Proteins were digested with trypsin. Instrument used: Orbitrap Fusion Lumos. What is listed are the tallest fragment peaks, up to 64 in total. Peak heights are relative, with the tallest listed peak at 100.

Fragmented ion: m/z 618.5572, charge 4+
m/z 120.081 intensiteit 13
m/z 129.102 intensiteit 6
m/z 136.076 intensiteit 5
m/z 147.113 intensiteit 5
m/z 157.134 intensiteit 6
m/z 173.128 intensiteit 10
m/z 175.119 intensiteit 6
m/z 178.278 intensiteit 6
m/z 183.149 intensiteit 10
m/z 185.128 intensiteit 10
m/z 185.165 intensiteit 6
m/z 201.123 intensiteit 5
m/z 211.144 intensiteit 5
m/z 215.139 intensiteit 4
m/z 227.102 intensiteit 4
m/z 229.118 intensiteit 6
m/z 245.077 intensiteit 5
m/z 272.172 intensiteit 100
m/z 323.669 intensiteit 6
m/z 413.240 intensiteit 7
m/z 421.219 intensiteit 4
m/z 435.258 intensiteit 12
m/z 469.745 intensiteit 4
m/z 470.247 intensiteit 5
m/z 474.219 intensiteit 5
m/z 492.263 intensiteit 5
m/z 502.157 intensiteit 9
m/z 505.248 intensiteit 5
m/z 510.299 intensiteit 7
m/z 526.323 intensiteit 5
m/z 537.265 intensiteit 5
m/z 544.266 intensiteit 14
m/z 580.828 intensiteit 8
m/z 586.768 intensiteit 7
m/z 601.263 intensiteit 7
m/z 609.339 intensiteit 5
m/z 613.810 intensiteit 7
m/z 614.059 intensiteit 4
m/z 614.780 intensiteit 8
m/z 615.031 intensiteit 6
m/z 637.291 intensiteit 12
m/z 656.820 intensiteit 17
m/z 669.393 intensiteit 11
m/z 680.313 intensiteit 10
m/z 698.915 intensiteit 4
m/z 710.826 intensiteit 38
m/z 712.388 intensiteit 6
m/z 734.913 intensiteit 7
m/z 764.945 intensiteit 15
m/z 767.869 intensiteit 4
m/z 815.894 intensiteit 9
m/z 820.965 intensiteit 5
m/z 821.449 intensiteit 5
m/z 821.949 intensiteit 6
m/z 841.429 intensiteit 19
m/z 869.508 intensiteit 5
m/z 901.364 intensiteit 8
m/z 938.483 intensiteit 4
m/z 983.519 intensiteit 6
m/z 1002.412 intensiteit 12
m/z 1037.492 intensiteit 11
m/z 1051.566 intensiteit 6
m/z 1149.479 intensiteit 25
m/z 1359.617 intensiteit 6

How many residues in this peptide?
22 residues long.

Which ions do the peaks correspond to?
ion	m/z
y1	175.119
y2	272.172
y10^2+	586.768
y11^2+	637.291
y12^2+	710.826
y12^3+	474.219
y14^2+	815.894
y14^3+	544.266
b2	185.128
b4	413.240
b5	526.323
b7	712.388
b8	841.429
b9	938.483
b10	1051.566
a2	157.134
precursor-H2O^4+	614.059
internal PI-CO	183.149
internal VE-CO	201.123
internal PI	211.144
internal EP	227.102
internal VE	229.118
internal DE	245.077
imm(F)	120.081

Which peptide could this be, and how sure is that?
IAVELADEPIFTSDNPRSEDPR, probability 0.99

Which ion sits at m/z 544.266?
It is y14^3+ at m/z 544.266: the last 14 residues (PIFTSDNPRSEDPR), charge 3+.

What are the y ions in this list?
y1, y2, y10, y11, y12 and y14.

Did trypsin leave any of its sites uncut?
1 missed, following R17.

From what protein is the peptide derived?
UDP-N-acetylmuramoyl-L-alanyl-D-glutamate--2,6-diaminopimelate ligase (murE, Q03523), residues 395 to 416.